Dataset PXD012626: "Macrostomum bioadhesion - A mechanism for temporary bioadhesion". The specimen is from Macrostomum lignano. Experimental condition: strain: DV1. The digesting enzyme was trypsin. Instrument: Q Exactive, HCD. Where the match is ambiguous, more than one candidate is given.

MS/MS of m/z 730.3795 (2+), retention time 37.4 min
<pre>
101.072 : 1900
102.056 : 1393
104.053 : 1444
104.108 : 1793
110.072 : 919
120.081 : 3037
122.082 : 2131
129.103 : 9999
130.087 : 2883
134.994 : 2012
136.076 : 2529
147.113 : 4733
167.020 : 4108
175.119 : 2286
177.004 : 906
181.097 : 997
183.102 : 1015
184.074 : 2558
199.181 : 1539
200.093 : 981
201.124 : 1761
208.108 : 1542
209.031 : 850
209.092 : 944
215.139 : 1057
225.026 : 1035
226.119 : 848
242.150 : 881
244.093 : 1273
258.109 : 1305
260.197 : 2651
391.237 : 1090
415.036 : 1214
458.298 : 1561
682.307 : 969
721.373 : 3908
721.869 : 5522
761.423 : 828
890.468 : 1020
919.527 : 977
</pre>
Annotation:
147.113: y1 +K
260.197: y2 +L
391.237: y3 +M
761.423: y6 +LQE
890.468: y7 +E
226.119: b2 +QP
129.103: y1-H2O
130.087: y1-NH3
208.108: b2-H2O
209.092: b2-NH3
682.307: b6-NH3
101.072: a1
721.373: precursor-H2O++
721.869: precursor-NH3++
102.056: imm. E
104.053: imm. M
Leading candidate: QPTDKELQEMLK
Certainty: confident
Competing matches: nothing close
Theoretical neutral mass: 1458.7388 Da
Bonds covered: 6 of 11
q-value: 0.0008
Residues the ladder does not order: Q1-P2, T3-K5, L7-E9